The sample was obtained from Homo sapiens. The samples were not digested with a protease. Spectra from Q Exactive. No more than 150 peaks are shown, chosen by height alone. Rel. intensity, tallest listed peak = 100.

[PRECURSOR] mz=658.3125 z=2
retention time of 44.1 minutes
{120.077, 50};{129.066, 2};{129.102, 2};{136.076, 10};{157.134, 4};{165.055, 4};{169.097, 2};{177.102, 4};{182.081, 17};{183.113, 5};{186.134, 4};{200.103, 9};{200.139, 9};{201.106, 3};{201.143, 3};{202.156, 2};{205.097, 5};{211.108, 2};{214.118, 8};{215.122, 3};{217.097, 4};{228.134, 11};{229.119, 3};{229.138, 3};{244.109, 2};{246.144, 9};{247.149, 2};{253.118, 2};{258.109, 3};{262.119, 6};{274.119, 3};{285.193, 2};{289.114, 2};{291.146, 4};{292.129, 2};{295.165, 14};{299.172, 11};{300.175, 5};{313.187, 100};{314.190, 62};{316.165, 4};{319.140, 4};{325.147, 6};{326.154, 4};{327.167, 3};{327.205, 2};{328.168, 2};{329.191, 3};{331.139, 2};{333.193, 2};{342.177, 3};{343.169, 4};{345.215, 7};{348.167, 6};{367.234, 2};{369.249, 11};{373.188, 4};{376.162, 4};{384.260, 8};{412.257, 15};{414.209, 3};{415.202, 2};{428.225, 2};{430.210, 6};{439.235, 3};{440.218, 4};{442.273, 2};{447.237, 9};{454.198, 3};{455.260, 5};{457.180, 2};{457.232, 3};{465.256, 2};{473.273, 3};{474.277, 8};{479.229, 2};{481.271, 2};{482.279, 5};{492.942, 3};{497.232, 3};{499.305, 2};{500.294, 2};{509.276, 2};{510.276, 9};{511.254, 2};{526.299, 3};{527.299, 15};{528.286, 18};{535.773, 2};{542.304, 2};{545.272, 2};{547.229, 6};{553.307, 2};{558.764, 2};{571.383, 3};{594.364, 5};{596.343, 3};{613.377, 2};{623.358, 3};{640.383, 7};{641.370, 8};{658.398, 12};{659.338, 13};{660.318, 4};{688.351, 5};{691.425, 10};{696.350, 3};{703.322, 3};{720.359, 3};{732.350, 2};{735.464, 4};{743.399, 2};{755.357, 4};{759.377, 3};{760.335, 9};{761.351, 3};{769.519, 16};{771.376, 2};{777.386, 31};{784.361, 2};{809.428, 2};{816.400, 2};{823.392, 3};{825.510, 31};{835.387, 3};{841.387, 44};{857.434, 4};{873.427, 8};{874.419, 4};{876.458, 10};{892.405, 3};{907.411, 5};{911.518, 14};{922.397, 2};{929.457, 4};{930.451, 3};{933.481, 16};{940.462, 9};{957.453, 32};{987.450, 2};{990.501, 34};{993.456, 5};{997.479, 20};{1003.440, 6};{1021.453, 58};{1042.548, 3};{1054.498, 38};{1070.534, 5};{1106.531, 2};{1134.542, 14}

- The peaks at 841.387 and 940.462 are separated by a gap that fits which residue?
  Subtraction gives 99.075, which matches the residue mass of valine (V) (99.068).

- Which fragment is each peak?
  imm Y 136.076, y1 182.081, int GGV 214.118, int GGV iso1 215.122, b3-H2O 244.109, b3 262.119, a4 291.146, y2 295.165, b4 319.140, a5 348.167, b5 376.162, b12-H2O^2 558.764, b8 688.351, y7-CH4SO 777.386, y6 784.361, b9 835.387, y7 841.387, y8-CH4SO 876.458, b10 892.405, y9-CH4SO 933.481, y8 940.462, b11-CH4SO 957.453, y10-CH4SO 990.501, a11 993.456, y9 997.479, b11-H2O 1003.440, b11 1021.453, y10 1054.498, b12-CH4SO 1070.534, b12 1134.542

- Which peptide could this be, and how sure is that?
  1) GGFGGVGRM(+15.99)GELY | 0.99

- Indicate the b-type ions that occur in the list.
  b3, b4, b5, b8, b9, b10, b11 and b12.

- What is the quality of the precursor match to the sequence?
  theoretical_mz=658.3086; error=+5.9 ppm.

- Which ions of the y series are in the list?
  y1, y2, y6, y7, y8, y9 and y10.

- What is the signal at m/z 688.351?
  Peak m/z 688.351 -> b8: the first 8 residues (GGFGGVGR), charge 1+.